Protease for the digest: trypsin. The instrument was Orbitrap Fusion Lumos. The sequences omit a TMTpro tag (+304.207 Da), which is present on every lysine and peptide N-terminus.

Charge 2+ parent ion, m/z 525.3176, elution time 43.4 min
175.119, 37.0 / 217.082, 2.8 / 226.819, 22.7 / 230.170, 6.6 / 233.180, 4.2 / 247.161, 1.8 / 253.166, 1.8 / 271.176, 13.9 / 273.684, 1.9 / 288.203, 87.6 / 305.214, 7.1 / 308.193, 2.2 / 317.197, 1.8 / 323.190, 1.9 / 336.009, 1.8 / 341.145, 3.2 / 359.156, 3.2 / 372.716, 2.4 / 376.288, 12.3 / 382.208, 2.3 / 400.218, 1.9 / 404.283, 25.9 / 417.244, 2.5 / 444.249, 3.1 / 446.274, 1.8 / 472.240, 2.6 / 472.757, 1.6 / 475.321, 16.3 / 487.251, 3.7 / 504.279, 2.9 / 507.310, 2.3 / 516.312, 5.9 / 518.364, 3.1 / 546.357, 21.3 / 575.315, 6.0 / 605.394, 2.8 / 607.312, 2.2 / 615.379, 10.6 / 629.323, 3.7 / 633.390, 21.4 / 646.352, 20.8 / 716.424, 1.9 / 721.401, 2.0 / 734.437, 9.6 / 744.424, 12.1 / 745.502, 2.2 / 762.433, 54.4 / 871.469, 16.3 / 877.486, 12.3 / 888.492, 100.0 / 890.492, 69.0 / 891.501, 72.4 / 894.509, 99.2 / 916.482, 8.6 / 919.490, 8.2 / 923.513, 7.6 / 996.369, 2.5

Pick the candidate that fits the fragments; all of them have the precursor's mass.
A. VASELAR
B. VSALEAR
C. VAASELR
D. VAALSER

VAASELR, option C. b and y ion matches: 5 for A, 3 for B, 11 for C and 7 for D.

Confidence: 99%
Fragment annotation: 175.119 is y1, 217.082 is internal SE, 271.176 is y2-NH3, 288.203 is y2, 305.214 is intact tag, 359.156 is internal AASE, 376.288 is a1, 400.218 is y3-NH3, 404.283 is b1, 417.244 is y3, 475.321 is b2, 487.251 is y4-NH3, 504.279 is y4, 516.312 is precursor-H2O++, 518.364 is a3, 546.357 is b3, 575.315 is y5, 605.394 is a4, 615.379 is b4-H2O, 629.323 is y6-NH3, 633.390 is b4, 646.352 is y6, 734.437 is a5, 744.424 is b5-H2O, 762.433 is b5